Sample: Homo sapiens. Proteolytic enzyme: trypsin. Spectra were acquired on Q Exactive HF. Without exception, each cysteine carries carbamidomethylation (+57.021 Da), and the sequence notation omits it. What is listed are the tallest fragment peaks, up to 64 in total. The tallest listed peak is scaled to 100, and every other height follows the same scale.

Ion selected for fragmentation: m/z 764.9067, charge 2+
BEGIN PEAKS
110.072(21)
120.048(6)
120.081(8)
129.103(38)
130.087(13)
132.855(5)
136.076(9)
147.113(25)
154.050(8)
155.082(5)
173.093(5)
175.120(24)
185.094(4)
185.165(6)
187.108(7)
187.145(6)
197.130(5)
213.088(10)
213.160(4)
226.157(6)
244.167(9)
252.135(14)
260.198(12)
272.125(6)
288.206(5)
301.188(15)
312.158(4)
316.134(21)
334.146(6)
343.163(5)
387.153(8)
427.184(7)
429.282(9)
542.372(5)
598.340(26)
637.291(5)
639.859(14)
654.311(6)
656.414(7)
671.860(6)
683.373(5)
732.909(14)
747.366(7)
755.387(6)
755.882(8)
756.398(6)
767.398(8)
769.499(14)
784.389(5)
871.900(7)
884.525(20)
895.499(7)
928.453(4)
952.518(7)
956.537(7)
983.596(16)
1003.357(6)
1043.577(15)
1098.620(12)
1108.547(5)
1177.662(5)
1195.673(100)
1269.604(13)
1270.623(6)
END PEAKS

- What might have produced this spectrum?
  VSM[Oxidation]PDVDLNLKGPK [99%]

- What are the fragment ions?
  129.103 y1-H2O
130.087 y1-NH3
147.113 y1
155.082 internal-GP
185.094 internal-PD-CO
187.108 b2
213.088 internal-PD
226.157 y2-H2O
244.167 y2
301.188 y3
312.158 internal-PDV
316.134 b3-H2O
334.146 b3
343.163 internal-DLN
427.184 internal-PDVD
429.282 y4
542.372 y5
598.340 y11 2+
639.859 y12-CH4SO 2+
654.311 internal-PDVDLN
656.414 y6
671.860 y12 2+
732.909 precursor-CH4SO 2+
756.398 precursor-NH3 2+
769.499 y7
884.525 y8
983.596 y9
1098.620 y10
1177.662 y11-H2O
1195.673 y11

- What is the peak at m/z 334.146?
  Ion b3 is the peak at m/z 334.146: the first 3 residues (VSM), charge 1+.

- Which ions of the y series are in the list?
  y1, y2, y3, y4, y5, y6, y7, y8, y9, y10, y11 and y12.

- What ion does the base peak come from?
  m/z 1195.673 is due to y11, that is, the last 11 residues (PDVDLNLKGPK), charge 1+.